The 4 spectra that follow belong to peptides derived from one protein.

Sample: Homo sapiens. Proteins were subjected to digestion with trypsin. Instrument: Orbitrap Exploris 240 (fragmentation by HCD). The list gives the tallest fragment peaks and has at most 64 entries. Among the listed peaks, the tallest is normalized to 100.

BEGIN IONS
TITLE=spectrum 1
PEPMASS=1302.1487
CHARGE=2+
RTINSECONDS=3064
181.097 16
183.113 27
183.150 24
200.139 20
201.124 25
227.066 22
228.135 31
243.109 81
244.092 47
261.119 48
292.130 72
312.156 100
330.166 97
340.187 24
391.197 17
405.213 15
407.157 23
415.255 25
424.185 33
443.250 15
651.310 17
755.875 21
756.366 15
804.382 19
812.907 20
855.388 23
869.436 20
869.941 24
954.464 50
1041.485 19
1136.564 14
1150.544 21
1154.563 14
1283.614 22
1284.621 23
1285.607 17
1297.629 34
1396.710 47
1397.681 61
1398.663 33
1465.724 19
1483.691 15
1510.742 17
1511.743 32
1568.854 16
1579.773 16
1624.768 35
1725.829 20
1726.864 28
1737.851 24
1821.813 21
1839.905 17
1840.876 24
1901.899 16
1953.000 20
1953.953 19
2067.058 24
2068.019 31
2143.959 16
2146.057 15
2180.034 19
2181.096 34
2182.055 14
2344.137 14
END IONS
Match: LSEIPIEAC(cam)HFVSLENLNLYQN
How sure: very high, 99%
Other possibilities: nothing close
Peaks accounted for:
| m/z | ion |
|---|---|
| 261.12 | y2 |
| 424.19 | y3 |
| 651.31 | y5 |
| 201.12 | b2 |
| 330.17 | b3 |
| 443.25 | b4 |
| 1150.54 | b10 |
| 1297.63 | b11 |
| 1396.71 | b12 |
| 1725.83 | b15 |
| 1839.91 | b16 |
| 1953.00 | b17 |
| 2067.06 | b18 |
| 243.11 | y2-H2O |
| 244.09 | y2-NH3 |
| 407.16 | y3-NH3 |
| 183.11 | b2-H2O |
| 312.16 | b3-H2O |
| 1465.72 | b13-H2O |
| 415.26 | a4 |
| 340.19 | internal EIP |
| 391.20 | internal NLY |
| 405.21 | internal LYQ |

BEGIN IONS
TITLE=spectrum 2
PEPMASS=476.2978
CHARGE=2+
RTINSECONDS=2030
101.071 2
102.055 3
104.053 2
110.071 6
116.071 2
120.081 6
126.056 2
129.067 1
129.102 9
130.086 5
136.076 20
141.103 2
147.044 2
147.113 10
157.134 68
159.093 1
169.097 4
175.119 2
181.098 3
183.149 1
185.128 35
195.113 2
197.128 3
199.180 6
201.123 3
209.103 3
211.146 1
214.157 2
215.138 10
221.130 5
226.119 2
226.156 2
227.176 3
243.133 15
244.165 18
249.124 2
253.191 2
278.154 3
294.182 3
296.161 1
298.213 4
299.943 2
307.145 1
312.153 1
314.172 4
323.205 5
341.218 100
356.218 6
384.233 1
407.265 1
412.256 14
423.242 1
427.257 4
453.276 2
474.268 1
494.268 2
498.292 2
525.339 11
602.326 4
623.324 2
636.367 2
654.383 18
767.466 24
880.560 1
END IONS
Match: ALLELAPPK
How sure: very high, 99%
Other possibilities: nothing close
Peaks accounted for:
| m/z | ion |
|---|---|
| 147.11 | y1 |
| 244.17 | y2 |
| 341.22 | y3 |
| 412.26 | y4 |
| 525.34 | y5 |
| 654.38 | y6 |
| 767.47 | y7 |
| 384.23 | y7 2+ |
| 185.13 | b2 |
| 298.21 | b3 |
| 427.26 | b4 |
| 129.10 | y1-H2O |
| 130.09 | y1-NH3 |
| 226.16 | y2-H2O |
| 323.21 | y3-H2O |
| 636.37 | y6-H2O |
| 157.13 | a2 |
| 141.10 | internal AP-CO |
| 169.10 | internal AP |
| 195.11 | internal PP |
| 199.18 | internal LL-CO |
| 215.14 | internal LE-CO |
| 227.18 | internal LL |
| 243.13 | internal LE |
| 296.16 | internal ELA-H2O |
| 314.17 | internal ELA |
| 356.22 | internal LLE |
| 102.06 | imm. E |

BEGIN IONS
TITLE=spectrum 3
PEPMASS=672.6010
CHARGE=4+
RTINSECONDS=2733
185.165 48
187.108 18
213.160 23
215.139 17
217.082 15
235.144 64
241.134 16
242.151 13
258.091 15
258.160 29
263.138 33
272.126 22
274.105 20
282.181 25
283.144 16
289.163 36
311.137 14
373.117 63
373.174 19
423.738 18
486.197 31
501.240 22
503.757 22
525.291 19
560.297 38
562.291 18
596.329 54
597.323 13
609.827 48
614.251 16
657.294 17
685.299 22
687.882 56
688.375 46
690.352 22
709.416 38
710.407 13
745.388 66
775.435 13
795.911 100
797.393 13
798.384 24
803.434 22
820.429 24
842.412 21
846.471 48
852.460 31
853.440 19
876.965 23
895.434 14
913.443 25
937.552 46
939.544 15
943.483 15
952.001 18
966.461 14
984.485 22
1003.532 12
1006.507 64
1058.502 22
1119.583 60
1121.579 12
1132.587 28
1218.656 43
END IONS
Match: VSLPC(cam)DLGAALTDGVVLC(cam)HLANHVR
How sure: very high, 99%
Other possibilities: nothing close
Peaks accounted for:
| m/z | ion |
|---|---|
| 525.29 | y4 |
| 596.33 | y5 |
| 709.42 | y6 |
| 846.47 | y7 |
| 423.74 | y7 2+ |
| 1006.51 | y8 |
| 503.76 | y8 2+ |
| 1119.58 | y9 |
| 560.30 | y9 2+ |
| 1218.66 | y10 |
| 609.83 | y10 2+ |
| 687.88 | y12 2+ |
| 745.39 | y13 2+ |
| 795.91 | y14 2+ |
| 852.46 | y15 2+ |
| 952.00 | y18 2+ |
| 187.11 | b2 |
| 842.41 | b8 |
| 913.44 | b9 |
| 984.49 | b10 |
| 943.48 | y18-NH3 2+ |
| 282.18 | b3-H2O |
| 895.43 | b9-H2O |
| 966.46 | b10-H2O |
| 185.17 | internal VL-CO |
| 213.16 | internal VL |
| 215.14 | internal LT |
| 217.08 | internal TD |
| 242.15 | internal LGA |
| 258.09 | internal PC(cam) |
| 272.13 | internal DGV |
| 274.11 | internal TDG |
| 373.12 | internal PC(cam)D |
| 373.17 | internal TDGV |

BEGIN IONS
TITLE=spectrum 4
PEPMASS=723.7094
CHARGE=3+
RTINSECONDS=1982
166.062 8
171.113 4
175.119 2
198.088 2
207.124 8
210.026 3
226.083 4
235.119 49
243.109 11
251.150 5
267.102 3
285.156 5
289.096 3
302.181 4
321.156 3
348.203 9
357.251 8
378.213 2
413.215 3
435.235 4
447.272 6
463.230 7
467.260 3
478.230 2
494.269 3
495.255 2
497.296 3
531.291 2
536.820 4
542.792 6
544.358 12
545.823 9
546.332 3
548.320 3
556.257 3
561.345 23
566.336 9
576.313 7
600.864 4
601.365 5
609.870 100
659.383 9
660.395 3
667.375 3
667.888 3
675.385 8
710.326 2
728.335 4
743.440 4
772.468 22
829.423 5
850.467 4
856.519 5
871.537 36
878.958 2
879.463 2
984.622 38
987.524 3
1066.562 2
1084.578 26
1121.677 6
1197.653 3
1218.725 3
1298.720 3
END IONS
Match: GLNQVGC(cam)AATLPHSSAFTPLK
How sure: very high, 99%
Other possibilities: nothing close
Peaks accounted for:
| m/z | ion |
|---|---|
| 357.25 | y3 |
| 850.47 | y8 |
| 987.52 | y9 |
| 494.27 | y9 2+ |
| 1084.58 | y10 |
| 542.79 | y10 2+ |
| 1197.65 | y11 |
| 1298.72 | y12 |
| 829.42 | y16 2+ |
| 878.96 | y17 2+ |
| 171.11 | b2 |
| 285.16 | b3 |
| 413.22 | b4 |
| 659.38 | y6-NH3 |
| 1066.56 | y10-H2O |
| 495.26 | b5-NH3 |
| 879.46 | y17 2+ M+1 |

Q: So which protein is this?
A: DISP complex protein LRCH3 (LRCH3, Q96II8).

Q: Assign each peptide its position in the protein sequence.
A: LSEIPIEACHFVSLENLNLYQN (94-115), GLNQVGCAATLPHSSAFTPLK (552-572), VSLPCDLGAALTDGVVLCHLANHVR (672-696), ALLELAPPK (760-768).

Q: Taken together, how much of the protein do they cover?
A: 10% coverage, from 77 of 777 residues.